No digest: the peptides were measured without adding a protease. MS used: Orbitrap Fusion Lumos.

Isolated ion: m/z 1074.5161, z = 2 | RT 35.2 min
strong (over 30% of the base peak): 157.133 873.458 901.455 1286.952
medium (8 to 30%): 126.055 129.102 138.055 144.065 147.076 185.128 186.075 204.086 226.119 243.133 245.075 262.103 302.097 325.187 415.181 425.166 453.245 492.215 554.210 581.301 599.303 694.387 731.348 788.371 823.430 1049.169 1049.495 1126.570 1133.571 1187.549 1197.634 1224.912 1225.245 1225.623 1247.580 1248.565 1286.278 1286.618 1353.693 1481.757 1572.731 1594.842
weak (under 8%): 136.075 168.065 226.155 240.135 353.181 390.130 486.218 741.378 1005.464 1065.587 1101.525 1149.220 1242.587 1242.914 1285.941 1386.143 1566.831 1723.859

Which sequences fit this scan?
LERMSNGLPQVQQIEYDQ
Posterior probability: 90%

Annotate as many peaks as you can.
* 901.455 = b8
* 873.458 = a8
* 262.103 = y2
* 1225.623 = b11
* 1247.580 = y10
* 147.076 = y1
* 599.303 = b5-H2O
* 581.301 = PQVQQ internal
* 1353.693 = b12
* 425.166 = y3
* 1197.634 = a11
* 1126.570 = b10
* 694.387 = PQVQQI internal
* 1594.842 = b14
* 1481.757 = b13
* 788.371 = b7
* 325.187 = PQV internal
* 731.348 = b6
* 554.210 = y4
* 243.133 = b2
* 245.075 = y2-NH3
* 453.245 = PQVQ internal
* 136.075 = imm(Y)
* 741.378 = b13^2+
* 1005.464 = y8-NH3
* 1566.831 = a14
* 1723.859 = b15

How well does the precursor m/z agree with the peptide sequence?
By calculation the m/z is 1074.5231, which means an error of -6.5 ppm.

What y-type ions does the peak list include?
y1, y2, y3, y4 and y10.

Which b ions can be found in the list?
b2, b6, b7, b8, b10, b11, b12, b13, b14 and b15.